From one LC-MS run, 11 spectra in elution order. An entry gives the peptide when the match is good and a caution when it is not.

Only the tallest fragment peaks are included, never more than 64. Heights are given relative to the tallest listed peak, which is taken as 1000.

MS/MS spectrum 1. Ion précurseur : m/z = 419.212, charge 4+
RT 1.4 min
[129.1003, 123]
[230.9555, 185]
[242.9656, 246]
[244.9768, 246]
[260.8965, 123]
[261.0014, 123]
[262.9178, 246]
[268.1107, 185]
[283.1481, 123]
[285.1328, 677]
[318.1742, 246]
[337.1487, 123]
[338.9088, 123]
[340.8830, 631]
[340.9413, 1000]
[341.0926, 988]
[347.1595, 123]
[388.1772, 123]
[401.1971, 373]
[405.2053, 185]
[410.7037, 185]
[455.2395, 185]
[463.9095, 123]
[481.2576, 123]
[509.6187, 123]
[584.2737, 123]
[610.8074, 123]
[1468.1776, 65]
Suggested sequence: FHVAEEGKGKDASGNK
Confidence: strong
Competing matches: nothing close
Molecular formula: C71H112N22O25
Marked peaks:
mz,ion
318.1742,y3
405.2053,y4
481.2576,y10(2+)
463.9095,y14(3+)
285.1328,b2
455.2395,b4
584.2737,b5
129.1003,y1-H2O
388.1772,y4-NH3

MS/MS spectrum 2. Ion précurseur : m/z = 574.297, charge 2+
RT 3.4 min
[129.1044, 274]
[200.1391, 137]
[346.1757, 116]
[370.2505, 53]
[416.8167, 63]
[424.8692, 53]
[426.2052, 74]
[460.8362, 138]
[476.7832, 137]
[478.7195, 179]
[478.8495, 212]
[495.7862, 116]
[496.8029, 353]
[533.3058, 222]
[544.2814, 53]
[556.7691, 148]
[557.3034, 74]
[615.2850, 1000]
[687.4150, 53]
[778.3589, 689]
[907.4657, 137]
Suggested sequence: VAAKYPGDNGR
Confidence: weak
Competing matches: nothing close
Marked peaks:
mz,ion
615.2850,y6
778.3589,y7
370.2505,b4
533.3058,b5
478.7195,b10-NH3(2+)
200.1391,internal AK

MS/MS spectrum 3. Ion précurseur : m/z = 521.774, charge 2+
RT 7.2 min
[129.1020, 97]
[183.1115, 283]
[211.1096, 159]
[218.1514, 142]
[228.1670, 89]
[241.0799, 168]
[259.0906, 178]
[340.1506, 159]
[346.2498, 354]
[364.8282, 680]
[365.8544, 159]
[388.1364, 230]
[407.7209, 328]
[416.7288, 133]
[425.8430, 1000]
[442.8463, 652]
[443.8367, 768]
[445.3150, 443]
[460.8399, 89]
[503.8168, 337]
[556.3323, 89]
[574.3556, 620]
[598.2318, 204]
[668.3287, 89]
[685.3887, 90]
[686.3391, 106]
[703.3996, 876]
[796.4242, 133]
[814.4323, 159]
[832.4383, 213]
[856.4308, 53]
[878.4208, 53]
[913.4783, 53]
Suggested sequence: (pyro)-QVEEEVKAK
Confidence: very strong
Competing matches: nothing close
Molecular formula: C45H75N11O17
Marked peaks:
mz,ion
218.1514,y2
346.2498,y3
445.3150,y4
574.3556,y5
703.3996,y6
832.4383,y7
416.7288,y7(2+)
211.1096,b2
340.1506,b3
598.2318,b5
129.1020,y1-H2O
685.3887,y6-H2O
814.4323,y7-H2O
407.7209,y7-H2O(2+)
878.4208,b8-H2O
183.1115,a2
388.1364,internal EEE

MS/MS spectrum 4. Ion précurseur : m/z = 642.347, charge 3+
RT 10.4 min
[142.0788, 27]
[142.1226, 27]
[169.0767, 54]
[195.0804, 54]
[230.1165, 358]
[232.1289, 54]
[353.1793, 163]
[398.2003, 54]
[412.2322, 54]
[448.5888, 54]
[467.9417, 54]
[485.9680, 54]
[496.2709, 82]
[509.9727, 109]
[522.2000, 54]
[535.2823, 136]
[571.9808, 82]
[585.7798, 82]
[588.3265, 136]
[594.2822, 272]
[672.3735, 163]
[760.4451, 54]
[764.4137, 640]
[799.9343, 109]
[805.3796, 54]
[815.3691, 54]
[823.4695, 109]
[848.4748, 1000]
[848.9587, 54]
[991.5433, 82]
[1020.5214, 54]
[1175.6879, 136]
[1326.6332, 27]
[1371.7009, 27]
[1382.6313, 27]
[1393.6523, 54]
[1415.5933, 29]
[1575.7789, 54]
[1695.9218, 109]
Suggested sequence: TQPAPSPAPSPAPPKAPTGR
Confidence: strong
Competing matches: nothing close
Molecular formula: C85H137N25O26
Marked peaks:
mz,ion
823.4695,y8
588.3265,y12(2+)
672.3735,y14(2+)
764.4137,y16(2+)
799.9343,y17(2+)
1695.9218,y18
848.4748,y18(2+)
230.1165,b2
398.2003,b4
412.2322,y4-H2O
353.1793,internal PAPS

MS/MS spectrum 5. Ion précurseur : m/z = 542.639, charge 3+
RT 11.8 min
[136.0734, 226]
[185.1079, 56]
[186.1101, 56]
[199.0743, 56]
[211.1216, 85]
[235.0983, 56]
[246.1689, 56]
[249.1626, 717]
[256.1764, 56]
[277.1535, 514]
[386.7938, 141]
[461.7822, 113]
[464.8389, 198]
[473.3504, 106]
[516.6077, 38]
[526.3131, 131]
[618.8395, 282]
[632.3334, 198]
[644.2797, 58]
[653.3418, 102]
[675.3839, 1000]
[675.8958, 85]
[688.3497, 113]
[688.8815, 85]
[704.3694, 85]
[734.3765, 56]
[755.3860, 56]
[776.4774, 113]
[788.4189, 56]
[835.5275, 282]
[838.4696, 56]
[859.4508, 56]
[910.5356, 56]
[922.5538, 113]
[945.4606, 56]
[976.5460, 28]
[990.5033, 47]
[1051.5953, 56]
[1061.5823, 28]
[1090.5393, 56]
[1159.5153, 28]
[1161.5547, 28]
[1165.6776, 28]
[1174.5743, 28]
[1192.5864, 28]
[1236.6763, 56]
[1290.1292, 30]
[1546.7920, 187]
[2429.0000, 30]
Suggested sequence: YIINAESPAGHKVVK
Confidence: strong
Competing matches: nothing close
Molecular formula: C74H120N20O21
Marked peaks:
mz,ion
473.3504,y4
835.5275,y8
922.5538,y9
461.7822,y9(2+)
1051.5953,y10
1236.6763,y12
618.8395,y12(2+)
675.3839,y13(2+)
277.1535,b2
704.3694,b6
632.3334,b12-H2O(2+)
249.1626,a2
136.0734,immonium Y

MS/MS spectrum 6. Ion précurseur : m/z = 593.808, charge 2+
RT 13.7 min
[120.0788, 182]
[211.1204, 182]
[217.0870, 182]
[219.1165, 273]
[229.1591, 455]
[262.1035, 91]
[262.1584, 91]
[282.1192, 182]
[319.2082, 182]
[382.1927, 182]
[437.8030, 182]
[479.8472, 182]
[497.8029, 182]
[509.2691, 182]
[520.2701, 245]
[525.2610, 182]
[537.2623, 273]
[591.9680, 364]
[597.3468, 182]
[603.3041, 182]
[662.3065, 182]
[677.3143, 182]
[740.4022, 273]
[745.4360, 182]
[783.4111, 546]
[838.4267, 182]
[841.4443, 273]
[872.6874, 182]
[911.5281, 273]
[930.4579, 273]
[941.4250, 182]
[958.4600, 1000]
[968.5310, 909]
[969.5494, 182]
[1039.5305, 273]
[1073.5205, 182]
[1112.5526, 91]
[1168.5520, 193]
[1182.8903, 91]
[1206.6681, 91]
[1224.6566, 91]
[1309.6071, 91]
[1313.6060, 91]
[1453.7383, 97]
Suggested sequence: FAGQNFRHPI
Confidence: strong
Competing matches: nothing close
Molecular formula: C55H79N17O13
Marked peaks:
mz,ion
229.1591,y2
783.4111,y6
1039.5305,y9
520.2701,y9(2+)
219.1165,b2
958.4600,b8
941.4250,b8-NH3
930.4579,a8
120.0788,immonium F

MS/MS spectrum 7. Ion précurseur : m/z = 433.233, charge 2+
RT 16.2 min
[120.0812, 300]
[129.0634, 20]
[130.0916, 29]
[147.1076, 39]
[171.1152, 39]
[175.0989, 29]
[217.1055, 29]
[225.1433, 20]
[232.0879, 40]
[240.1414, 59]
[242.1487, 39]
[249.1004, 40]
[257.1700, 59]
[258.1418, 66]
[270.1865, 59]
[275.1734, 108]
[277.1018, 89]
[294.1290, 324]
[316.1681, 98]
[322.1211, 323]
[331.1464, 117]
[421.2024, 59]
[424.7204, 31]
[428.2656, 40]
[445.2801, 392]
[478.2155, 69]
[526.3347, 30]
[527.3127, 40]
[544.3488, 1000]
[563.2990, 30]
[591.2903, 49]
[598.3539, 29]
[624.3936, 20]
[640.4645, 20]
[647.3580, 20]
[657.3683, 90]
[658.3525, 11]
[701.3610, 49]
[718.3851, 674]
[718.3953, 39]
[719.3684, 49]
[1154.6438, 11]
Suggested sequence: FC(pam)VGLQK
Confidence: very strong
Competing matches: nothing close
Molecular formula: C39H64N10O10S
Marked peaks:
mz,ion
275.1734,y2
445.2801,y4
544.3488,y5
718.3953,y6
322.1211,b2
478.2155,b4
294.1290,a2
424.7204,precursor-NH3(2+)
171.1152,internal GL
331.1464,internal C(pam)VG
120.0812,immonium F

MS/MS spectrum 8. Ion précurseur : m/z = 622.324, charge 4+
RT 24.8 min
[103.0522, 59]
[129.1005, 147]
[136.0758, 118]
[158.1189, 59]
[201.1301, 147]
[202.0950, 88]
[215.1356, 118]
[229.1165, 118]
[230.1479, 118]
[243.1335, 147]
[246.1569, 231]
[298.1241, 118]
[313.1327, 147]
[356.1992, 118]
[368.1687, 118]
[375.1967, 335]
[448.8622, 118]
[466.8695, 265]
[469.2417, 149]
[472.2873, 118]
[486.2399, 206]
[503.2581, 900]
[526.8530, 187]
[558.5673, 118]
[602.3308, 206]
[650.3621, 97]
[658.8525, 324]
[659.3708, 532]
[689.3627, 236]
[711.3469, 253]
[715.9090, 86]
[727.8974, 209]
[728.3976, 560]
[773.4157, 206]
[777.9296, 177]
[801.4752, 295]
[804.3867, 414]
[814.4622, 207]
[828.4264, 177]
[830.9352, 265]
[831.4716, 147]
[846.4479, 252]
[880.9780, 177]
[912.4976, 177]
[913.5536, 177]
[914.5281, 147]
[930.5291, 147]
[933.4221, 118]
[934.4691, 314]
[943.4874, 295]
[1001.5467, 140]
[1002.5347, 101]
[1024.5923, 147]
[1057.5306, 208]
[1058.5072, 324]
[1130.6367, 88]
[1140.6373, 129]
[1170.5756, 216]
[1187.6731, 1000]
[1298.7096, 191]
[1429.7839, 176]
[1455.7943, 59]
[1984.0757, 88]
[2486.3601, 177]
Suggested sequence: KKLESDLVQVQGEVEDSVQEAR
Confidence: strong
Competing matches: nothing close
Molecular formula: C104H176N30O40
Marked peaks:
mz,ion
246.1569,y2
375.1967,y3
503.2581,y4
602.3308,y5
689.3627,y6
804.3867,y7
933.4221,y8
129.1005,b2(2+)
814.4622,b7
727.8974,b13(2+)
486.2399,y4-NH3
1170.5756,y21-H2O(2+)
934.4691,b17-NH3(2+)

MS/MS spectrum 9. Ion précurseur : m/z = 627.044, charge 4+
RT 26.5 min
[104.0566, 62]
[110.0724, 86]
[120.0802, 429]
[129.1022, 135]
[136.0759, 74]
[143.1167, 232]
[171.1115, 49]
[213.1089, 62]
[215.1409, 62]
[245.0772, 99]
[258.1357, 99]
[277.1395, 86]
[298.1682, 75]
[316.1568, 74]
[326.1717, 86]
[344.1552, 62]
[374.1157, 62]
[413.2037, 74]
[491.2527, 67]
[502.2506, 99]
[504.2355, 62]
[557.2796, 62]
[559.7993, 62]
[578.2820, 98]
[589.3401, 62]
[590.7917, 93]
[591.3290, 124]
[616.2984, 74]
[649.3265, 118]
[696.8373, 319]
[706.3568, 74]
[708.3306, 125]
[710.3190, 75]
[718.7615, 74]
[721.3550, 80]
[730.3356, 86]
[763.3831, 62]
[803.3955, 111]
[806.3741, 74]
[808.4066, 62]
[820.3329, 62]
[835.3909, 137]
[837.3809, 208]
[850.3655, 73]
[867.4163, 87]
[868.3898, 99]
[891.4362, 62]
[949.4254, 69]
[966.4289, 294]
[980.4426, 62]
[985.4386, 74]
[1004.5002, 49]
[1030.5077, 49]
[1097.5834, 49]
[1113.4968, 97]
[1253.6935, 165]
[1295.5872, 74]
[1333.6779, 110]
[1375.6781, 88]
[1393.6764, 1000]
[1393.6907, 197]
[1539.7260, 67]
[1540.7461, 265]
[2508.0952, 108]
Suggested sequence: MKFSVDEEFPDLSLHNNHM(ox)AK
Confidence: strong
Competing matches: nothing close
Molecular formula: C109H165N29O35S2
Marked peaks:
mz,ion
502.2506,y4
616.2984,y5
730.3356,y6
590.7917,y10(2+)
696.8373,y12(2+)
1539.7260,y13
708.3306,b6
837.3809,b7
966.4289,b8
1113.4968,b9
129.1022,y1-H2O
803.3955,y7-CH4SO
850.3655,y7-NH3
326.1717,internal PDL
413.2037,internal PDLS
110.0724,immonium H
120.0802,immonium F

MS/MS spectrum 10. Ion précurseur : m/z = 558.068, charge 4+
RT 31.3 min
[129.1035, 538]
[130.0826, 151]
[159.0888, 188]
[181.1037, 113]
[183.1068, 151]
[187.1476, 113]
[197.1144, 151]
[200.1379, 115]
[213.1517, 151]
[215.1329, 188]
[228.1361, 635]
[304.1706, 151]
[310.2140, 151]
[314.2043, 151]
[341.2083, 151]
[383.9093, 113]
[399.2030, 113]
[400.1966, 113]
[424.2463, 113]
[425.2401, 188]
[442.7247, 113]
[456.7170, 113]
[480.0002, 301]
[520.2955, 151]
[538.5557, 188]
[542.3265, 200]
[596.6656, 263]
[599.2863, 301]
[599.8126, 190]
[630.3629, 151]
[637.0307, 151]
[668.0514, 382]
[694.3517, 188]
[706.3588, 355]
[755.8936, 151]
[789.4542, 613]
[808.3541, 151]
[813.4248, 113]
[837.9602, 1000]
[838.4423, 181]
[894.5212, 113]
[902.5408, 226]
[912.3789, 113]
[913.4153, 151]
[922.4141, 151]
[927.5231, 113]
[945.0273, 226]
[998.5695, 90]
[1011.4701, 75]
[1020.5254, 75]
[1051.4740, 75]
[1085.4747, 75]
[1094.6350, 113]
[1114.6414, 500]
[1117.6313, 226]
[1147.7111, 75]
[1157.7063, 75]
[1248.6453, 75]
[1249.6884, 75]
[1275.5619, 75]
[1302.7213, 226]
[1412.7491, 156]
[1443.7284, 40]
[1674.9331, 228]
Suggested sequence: INLTIPFQGKPRPVATWYK
Confidence: strong
Competing matches: nothing close
Molecular formula: C107H165N27O25
Marked peaks:
mz,ion
1117.6313,y9
1302.7213,y11
1674.9331,y14
837.9602,y14(2+)
596.6656,y15(3+)
945.0273,y16(2+)
630.3629,y16(3+)
668.0514,y17(3+)
228.1361,b2
927.5231,b8
129.1035,y1-H2O
425.2401,b4-NH3
1094.6350,b10-H2O
200.1379,a2
159.0888,immonium W

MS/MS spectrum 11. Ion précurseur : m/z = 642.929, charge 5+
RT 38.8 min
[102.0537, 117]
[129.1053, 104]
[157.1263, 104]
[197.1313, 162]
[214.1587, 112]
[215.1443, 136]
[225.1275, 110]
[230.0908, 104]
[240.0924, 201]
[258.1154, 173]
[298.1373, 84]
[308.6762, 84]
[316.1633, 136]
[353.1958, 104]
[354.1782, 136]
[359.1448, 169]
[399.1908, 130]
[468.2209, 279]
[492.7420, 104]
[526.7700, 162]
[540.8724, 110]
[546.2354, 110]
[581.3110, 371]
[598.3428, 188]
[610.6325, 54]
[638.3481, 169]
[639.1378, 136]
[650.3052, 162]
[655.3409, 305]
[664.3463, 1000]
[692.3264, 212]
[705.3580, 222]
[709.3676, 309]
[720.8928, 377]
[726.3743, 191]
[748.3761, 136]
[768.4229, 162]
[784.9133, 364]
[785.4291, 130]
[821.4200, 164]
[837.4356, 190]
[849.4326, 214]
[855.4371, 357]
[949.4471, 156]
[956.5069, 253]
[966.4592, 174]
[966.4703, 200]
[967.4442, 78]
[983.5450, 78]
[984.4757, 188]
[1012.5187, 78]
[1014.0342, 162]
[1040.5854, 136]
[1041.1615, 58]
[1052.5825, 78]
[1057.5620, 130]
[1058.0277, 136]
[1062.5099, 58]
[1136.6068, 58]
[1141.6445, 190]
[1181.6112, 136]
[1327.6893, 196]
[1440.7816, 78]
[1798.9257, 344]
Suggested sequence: ENKNLQQEISDLTEQIGETGKSIHELEK
Confidence: strong
Competing matches: nothing close
Molecular formula: C135H224N38O52
Marked peaks:
mz,ion
655.3409,y5
768.4229,y6
983.5450,y8
1040.5854,y9
1327.6893,y12
664.3463,y12(2+)
1440.7816,y13
720.8928,y13(2+)
784.9133,y14(2+)
849.4326,y15(2+)
1798.9257,y16
956.5069,y17(2+)
1014.0342,y18(2+)
705.3580,y19(3+)
855.4371,b7
984.4757,b8
492.7420,b8(2+)
650.3052,b11(2+)
354.1782,b3-H2O
468.2209,b4-H2O
581.3110,b5-H2O
709.3676,b6-H2O
837.4356,b7-H2O
966.4592,b8-H2O
967.4442,b8-NH3
748.3761,b13-H2O(2+)
102.0537,a1

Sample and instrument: The sample was obtained from Dicentrarchus labrax. Myofibrillar (Tris/DTT/SDS) or sarcoplasmic (Tris) muscle extracts, acrylamide alkylation, short-GeLC in-gel trypsin digestion, C18 cleanup; nanoLC ChromXP C18 45 min gradient, TripleTOF 5600, IDA library of pooled mixture then SWATH per pool. Conditions of this sample: run type: pooled QC. Proteins were subjected to digestion with trypsin. Spectra were acquired on TripleTOF 5600.